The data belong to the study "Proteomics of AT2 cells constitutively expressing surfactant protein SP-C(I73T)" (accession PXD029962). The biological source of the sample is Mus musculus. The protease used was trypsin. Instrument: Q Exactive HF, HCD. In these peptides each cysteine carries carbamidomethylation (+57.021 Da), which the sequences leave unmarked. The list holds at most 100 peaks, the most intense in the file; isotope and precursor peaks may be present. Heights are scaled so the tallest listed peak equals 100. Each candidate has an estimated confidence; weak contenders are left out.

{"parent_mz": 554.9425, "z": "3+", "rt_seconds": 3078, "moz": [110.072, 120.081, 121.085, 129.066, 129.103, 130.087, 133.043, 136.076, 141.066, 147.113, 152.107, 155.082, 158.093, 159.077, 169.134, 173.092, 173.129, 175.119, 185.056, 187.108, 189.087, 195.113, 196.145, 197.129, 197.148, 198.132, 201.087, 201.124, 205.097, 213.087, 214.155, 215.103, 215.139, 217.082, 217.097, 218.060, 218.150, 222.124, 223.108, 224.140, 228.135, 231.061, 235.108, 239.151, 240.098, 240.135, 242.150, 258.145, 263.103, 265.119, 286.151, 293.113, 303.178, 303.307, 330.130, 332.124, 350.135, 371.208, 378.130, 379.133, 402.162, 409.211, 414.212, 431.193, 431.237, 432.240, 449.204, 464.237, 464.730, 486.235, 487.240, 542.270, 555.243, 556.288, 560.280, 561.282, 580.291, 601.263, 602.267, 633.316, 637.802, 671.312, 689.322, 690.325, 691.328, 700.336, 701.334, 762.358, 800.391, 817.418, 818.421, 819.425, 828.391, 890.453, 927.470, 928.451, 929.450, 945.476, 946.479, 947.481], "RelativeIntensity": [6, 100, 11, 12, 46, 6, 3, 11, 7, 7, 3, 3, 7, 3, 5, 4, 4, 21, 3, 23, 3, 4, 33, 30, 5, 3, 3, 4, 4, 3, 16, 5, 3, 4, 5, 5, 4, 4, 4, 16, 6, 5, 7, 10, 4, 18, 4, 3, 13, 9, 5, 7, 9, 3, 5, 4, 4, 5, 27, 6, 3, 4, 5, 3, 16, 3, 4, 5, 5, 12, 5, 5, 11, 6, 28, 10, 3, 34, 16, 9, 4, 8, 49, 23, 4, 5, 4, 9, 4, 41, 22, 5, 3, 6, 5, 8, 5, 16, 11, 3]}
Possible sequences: {"QLFDDVQKEEQQR": "99%"}
PTMs: none; Elemental formula: C70H111N21O26; Explained intensity: 67%; Bonds covered: 10 of 12; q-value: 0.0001; Organism: Mus musculus; Observed mass: 1661.806 Da; Order taken from the database: Q1-L2, D5-V6
Fragment annotation: 120.081 -> imm F, 121.085 -> imm F M+1, 158.093 -> y1-NH3, 175.119 -> y1, 187.108 -> int DV-CO, 214.155 -> a2, 215.103 -> int DV, 224.140 -> b2-H2O, 228.135 -> int VQ, 231.061 -> int DD, 235.108 -> int FD-CO, 240.135 -> int KE-H2O, 242.150 -> b2, 258.145 -> int KE, 263.103 -> int FD, 286.151 -> y2-NH3, 303.178 -> y2, 330.130 -> int DDV, 371.208 -> b3-H2O, 378.130 -> int FDD, 379.133 -> int FDD M+1, 409.211 -> y6²⁺, 414.212 -> y3-NH3, 431.237 -> y3, 432.240 -> y3 M+1, 464.237 -> y7-H2O²⁺, 464.730 -> y7-NH3²⁺, 486.235 -> b4-H2O, 487.240 -> b4-H2O M+1, 542.270 -> y4-H2O, 560.280 -> y4, 561.282 -> y4 M+1, 580.291 -> y9²⁺, 601.263 -> b5-H2O, 602.267 -> b5-H2O M+1, 637.802 -> y10²⁺, 671.312 -> y5-H2O, 689.322 -> y5, 690.325 -> y5 M+1, 691.328 -> y5 M+2, 700.336 -> b6-H2O, 701.334 -> b6-H2O M+1, 800.391 -> y6-NH3, 817.418 -> y6, 818.421 -> y6 M+1, 819.425 -> y6 M+2, 828.391 -> b7-H2O, 927.470 -> y7-H2O, 928.451 -> y7-NH3, 929.450 -> y7-NH3 M+1, 945.476 -> y7, 946.479 -> y7 M+1, 947.481 -> y7 M+2